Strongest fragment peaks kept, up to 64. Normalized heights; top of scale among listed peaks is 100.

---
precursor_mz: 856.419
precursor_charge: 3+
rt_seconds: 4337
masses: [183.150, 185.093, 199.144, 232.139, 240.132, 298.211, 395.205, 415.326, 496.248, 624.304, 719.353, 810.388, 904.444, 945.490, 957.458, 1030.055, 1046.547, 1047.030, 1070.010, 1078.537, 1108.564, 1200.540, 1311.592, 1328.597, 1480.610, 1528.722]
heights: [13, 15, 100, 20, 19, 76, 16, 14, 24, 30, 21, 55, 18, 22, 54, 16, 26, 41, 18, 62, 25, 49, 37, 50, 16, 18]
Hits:
1. QKPSETPSIASIQNEFWQTYGR, probability 90%
Mods: none
Formula: C114H171N31O37
Calculated monoisotopic mass: 2566.2452 Da
Backbone bonds with an ion: 9 of 21
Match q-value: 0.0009
From protein: Phosphoglucomutase (ASPBRDRAFT_26569, A0A1L9UWS2)
Position in protein: 398-419
Protein's organism: Aspergillus brasiliensis
Observed mass: 2566.235 Da
Ions assigned: 185.093 -> int(PS); 232.139 -> y2; 240.132 -> b2-NH3; 395.205 -> y3; 496.248 -> y4; 624.304 -> y5; 810.388 -> y6; 957.458 -> y7; 1108.564 -> b11-H2O; 1200.540 -> y9; 1311.592 -> y10-NH3; 1328.597 -> y10; 1528.722 -> y12

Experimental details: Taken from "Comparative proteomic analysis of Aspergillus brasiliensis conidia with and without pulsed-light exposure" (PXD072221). The sample was taken from Aspergillus brasiliensis CBS 101740. Sample conditions: strain: CBS 101740; material: conidia; treatment: untreated control; dose: 0 J/cm2. Enzymatic digestion was performed using trypsin. Instrument | Q Exactive HF.